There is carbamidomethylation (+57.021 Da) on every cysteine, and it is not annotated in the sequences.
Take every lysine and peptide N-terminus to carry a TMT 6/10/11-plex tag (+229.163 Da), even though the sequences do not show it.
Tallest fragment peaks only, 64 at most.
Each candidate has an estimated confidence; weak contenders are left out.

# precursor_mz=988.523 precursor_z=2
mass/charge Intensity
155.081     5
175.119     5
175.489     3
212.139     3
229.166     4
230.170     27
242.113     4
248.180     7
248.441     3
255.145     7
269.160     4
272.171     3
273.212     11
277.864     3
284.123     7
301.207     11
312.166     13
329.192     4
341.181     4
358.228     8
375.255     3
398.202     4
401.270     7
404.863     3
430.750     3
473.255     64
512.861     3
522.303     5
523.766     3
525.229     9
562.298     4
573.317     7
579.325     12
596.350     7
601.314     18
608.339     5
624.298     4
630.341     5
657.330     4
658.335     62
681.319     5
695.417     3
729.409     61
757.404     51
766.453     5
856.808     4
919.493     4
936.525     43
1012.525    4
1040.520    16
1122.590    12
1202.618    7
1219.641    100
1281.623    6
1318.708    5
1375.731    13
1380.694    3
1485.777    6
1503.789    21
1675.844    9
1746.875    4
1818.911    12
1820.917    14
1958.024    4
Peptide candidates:
  AGDQGVPGEP[Oxidation]GAVGPLGPR, 0.75
Measured neutral mass: 1975.031 Da
Ion assignments:
155.081 int PG
175.119 y_1
230.170 cleaved tag
242.113 int P[Oxidation]GA
255.145 y_2-NH3
272.171 y_2
273.212 a_1
284.123 int PGE
301.207 b_1
312.166 y_3-NH3
329.192 y_3
341.181 int P[Oxidation]GAV
358.228 b_2
398.202 int P[Oxidation]GAVG
473.255 b_3
522.303 y_5-NH3
525.229 int PGEP[Oxidation]GA
573.317 a_4
579.325 y_6-NH3
596.350 y_6
601.314 b_4
630.341 a_5
658.335 b_5
695.417 y_7
729.409 a_6
757.404 b_6
766.453 y_8
919.493 y_10-NH3
936.525 y_10
1012.525 a_9
1040.520 b_9
1122.590 y_12
1202.618 y_13-NH3
1219.641 y_13
1281.623 b_12
1318.708 y_14
1375.731 y_15
1380.694 b_13
1485.777 y_16-H2O
1503.789 y_16
1675.844 y_18

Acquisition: The sample derives from Mus musculus. Ex vivo enhanced RNA interactome capture (eRIC) was used to define the RNA-bound proteomes of mouse brain, kidney and liver, comparing UV-crosslinked organ cryosections with non-crosslinked controls and with the total proteome input. Experimental condition: strain: C57BL/6J; genotype: wild type. Digested with trypsin. The mass spectrometer used for acquisition was Orbitrap Fusion Lumos.